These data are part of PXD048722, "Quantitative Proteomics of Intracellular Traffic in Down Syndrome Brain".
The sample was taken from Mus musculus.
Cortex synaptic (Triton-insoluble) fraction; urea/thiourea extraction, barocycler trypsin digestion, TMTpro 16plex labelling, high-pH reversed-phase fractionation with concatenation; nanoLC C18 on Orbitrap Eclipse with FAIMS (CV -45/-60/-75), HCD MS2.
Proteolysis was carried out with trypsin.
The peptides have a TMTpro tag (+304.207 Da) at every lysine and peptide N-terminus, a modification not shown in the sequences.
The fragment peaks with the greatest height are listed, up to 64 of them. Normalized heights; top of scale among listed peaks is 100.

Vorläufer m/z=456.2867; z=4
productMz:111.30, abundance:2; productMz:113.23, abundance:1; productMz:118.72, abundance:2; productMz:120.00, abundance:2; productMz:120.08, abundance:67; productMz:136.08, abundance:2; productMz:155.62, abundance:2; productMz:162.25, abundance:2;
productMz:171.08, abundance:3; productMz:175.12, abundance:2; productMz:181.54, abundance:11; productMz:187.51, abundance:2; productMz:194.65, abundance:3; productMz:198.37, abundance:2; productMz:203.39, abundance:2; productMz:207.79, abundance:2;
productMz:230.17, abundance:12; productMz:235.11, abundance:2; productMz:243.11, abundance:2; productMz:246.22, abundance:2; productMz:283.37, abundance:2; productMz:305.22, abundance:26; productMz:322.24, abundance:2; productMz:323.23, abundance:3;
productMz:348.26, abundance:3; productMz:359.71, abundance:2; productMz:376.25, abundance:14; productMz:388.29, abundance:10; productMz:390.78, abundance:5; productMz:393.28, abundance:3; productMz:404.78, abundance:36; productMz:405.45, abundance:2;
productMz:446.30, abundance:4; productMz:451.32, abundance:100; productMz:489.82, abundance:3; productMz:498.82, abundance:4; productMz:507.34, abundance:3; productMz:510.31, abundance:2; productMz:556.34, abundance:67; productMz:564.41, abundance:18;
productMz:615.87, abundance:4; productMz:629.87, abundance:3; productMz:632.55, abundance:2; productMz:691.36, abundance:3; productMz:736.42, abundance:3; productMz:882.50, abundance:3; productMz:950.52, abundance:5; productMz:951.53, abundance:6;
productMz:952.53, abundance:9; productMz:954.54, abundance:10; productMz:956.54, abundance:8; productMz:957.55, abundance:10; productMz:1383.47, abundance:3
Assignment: AKTSDFLK [0.99]
Modified residues: only the fixed ones; Elemental formula: C65[13C]21H143N13[15N]6O22; Matched intensity: 69%; Bond coverage: 6 of 7; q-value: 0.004; Protein match: Actin-related protein 2/3 complex subunit 2 (Arpc2, Q9CVB6); Taxon: Mus musculus; Residues the ladder does not order: T3-S4
Peak identities:
y(1): 451.32
y(2): 564.41
b(1): 376.25
b(2)++: 404.78
b(4)++: 498.82
b(5)++: 556.34
b(6)++: 629.87
b(3)-H2O++: 446.30
b(4)-H2O++: 489.82
a(1): 348.26
internal-KTSD: 736.42
immonium F: 120.08
tag ion: 305.22